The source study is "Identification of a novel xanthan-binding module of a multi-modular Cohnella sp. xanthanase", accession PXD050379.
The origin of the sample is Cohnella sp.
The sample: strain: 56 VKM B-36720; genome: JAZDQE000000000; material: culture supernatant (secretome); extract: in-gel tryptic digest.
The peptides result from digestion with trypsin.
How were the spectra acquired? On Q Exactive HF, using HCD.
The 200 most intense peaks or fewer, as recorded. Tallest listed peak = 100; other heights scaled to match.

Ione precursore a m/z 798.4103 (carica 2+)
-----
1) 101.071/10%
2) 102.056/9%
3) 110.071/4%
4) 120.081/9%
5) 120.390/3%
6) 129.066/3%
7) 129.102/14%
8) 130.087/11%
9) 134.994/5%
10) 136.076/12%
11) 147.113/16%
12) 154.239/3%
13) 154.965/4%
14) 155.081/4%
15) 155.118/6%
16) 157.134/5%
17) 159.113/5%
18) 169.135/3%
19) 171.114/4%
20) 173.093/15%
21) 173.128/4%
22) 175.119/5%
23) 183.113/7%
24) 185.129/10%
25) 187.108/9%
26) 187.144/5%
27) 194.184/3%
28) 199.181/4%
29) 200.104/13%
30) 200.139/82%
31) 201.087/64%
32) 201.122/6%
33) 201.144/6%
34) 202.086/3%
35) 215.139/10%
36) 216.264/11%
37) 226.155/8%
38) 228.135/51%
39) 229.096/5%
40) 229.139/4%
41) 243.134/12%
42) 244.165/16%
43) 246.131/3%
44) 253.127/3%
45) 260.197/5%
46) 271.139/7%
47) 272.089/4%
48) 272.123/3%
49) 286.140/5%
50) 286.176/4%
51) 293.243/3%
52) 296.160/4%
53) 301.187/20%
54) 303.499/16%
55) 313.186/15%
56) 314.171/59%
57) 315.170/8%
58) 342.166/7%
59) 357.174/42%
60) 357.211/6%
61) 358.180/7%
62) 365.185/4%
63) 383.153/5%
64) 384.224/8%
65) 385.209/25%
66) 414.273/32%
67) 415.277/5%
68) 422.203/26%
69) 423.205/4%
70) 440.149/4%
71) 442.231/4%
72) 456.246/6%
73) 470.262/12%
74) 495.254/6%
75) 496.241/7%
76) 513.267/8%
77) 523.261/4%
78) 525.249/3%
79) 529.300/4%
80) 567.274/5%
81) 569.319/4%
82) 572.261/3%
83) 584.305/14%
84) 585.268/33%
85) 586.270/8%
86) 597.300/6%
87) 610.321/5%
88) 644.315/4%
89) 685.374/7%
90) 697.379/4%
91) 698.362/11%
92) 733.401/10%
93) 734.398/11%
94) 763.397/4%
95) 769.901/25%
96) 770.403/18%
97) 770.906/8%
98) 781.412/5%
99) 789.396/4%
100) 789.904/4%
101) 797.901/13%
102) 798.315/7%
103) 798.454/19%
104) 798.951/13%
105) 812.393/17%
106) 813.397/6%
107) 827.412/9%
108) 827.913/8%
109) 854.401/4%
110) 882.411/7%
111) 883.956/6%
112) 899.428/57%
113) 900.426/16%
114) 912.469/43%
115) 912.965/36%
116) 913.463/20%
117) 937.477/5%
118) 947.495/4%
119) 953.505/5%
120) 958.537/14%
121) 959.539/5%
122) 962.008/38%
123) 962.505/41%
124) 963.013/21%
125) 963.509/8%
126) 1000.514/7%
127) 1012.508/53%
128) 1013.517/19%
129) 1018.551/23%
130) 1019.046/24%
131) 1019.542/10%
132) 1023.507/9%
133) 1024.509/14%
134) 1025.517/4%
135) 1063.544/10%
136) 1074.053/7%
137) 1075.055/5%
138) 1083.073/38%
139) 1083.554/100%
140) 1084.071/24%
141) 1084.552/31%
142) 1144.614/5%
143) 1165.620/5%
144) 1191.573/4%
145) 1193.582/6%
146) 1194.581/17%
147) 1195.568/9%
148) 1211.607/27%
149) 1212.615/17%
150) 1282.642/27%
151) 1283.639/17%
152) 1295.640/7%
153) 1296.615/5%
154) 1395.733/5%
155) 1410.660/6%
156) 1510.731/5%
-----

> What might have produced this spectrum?
AELAQALSNLYGW(+31.99)K (prob. 0.90)

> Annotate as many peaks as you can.
1083.554 = y9 | 200.139 = int(NL-CO) | 201.087 = b2 | 314.171 = b3 | 899.428 = y7 | 1012.508 = y8 | 228.135 = int(NL) | 585.268 = y4 | 1084.552 = y9 iso1 | 1282.642 = y11 | 1211.607 = y10 | 422.203 = y3 | 385.209 = b4 | 1013.517 = y8 iso1 | 1283.639 = y11 iso1 | 1212.615 = y10 iso1 | 812.393 = y6 | 1194.581 = y10-NH3 | 900.426 = y7 iso1 | 147.113 = y1 | 173.093 = a2 | 313.186 = int(LAQ) | 129.102 = y1-H2O | 584.305 = b6 | 200.104 = int(AQ) | 243.134 = int(EL) | 136.076 = Imm-Y | 130.087 = y1-NH3 | 185.129 = int(LA) | 215.139 = int(EL-CO) | 101.071 = Imm-Q | 102.056 = Imm-E | 586.270 = y4 iso1 | 384.224 = int(LAQA) | 513.267 = b5 | 496.241 = b5-NH3 | 271.139 = int(AQA) | 183.113 = int(LS-H2O) | 813.397 = y6 iso1 | 495.254 = b5-H2O | 357.211 = a4 | 597.300 = y10-H2O^2 | 201.144 = int(NL-CO) iso1 | 201.122 = int(LS) | 157.134 = int(LA-CO) | 567.274 = b6-NH3 | 1395.733 = y12 | 229.139 = int(NL) iso1 | 365.185 = y2 | 442.231 = int(ELAQ) | 789.904 = prec-H2O^2 iso1 | 173.128 = int(LS-CO) | 423.205 = y3 iso1 | 789.396 = prec-H2O^2 | 296.160 = b3-H2O | 286.176 = a3

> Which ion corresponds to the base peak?
m/z 1083.554, ion y9, the last 9 residues (ALSNLYGWK), charge 1+.

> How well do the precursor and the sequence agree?
The expected m/z is 798.4068, making the error +4.3 ppm.

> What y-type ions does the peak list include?
y1, y2, y3, y4, y6, y7, y8, y9, y10, y11 and y12.

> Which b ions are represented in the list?
b2, b3, b4, b5 and b6.